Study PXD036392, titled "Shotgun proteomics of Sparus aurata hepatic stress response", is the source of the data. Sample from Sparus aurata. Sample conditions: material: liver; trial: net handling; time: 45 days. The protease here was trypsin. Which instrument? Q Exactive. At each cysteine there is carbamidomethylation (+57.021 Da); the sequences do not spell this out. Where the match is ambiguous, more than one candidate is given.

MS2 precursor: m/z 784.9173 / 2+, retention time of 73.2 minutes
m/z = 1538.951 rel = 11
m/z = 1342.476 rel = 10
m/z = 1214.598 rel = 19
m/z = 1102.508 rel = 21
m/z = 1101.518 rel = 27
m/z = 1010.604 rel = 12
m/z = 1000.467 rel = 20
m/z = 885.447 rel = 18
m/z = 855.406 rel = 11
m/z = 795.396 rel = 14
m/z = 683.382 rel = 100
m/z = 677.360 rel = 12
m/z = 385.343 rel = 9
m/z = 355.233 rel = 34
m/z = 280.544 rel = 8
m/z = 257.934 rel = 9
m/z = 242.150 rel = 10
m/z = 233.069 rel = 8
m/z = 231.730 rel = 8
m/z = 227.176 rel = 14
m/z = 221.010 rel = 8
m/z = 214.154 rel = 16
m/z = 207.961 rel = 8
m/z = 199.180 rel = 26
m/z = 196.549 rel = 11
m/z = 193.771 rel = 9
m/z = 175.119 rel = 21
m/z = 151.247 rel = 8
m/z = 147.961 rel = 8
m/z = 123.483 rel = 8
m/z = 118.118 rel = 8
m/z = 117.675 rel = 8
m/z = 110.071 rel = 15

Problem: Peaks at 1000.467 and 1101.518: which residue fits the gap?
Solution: Gap: 101.051 | Match: threonine (T) | Residue mass: 101.048

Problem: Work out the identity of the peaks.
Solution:
  175.12 y1
  199.18 a2
  214.15 int(LQ-CO)
  227.18 b2
  242.15 int(LQ)
  355.23 b3
  683.38 y6
  885.45 y8
  1000.47 y9
  1101.52 y10
  1214.60 y11

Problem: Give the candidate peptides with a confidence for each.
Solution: LLQLTDSDPNPTVR, secure, 99%

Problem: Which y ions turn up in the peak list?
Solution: y1, y6, y8, y9, y10 and y11.